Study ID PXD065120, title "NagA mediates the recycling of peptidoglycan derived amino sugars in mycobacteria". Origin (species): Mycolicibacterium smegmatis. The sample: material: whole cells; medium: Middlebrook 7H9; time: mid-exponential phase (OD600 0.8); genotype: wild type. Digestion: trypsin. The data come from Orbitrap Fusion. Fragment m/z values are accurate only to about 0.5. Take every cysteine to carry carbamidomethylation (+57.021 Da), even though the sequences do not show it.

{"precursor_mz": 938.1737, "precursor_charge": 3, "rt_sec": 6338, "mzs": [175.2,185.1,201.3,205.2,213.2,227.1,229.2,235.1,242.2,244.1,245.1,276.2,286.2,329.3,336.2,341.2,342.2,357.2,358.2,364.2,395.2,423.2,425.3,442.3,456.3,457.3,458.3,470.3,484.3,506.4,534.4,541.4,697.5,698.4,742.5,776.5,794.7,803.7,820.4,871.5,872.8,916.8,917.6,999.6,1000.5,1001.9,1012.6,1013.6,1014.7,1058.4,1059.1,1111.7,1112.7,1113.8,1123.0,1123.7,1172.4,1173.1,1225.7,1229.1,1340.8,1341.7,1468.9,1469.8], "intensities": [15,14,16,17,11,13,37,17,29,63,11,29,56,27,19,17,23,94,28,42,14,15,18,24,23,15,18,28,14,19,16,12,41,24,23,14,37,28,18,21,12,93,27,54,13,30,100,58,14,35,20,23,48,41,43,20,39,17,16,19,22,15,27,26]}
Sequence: LDGALVELGLPEHPMEVPAFPLLAQR (99%)
Mods: none | Molecular formula: C129H206N32O36S | Calculated monoisotopic mass: 2811.4993 Da | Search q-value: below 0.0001 | From protein: NADP-dependent alcohol dehydrogenase C 1 (adhc1, P0CH36) | Location: 261-286 | Taxon: Mycolicibacterium smegmatis
Interpreted peaks:
1012.6	y9
357.2	b4
916.8	y16++
244.1	y4++
1013.6	y9 iso1
286.2	b3
1123.0	y20++
697.5	y6
1172.4	y21++
229.2	b2
1058.4	y19++
1001.9	y18++
358.2	b4 iso1
803.7	y14++
470.3	b5
1468.9	y13
329.3	a4
1469.8	y13 iso1
1111.7	y10
1229.1	y22++
458.3	y8++
175.2	y1
541.4	a6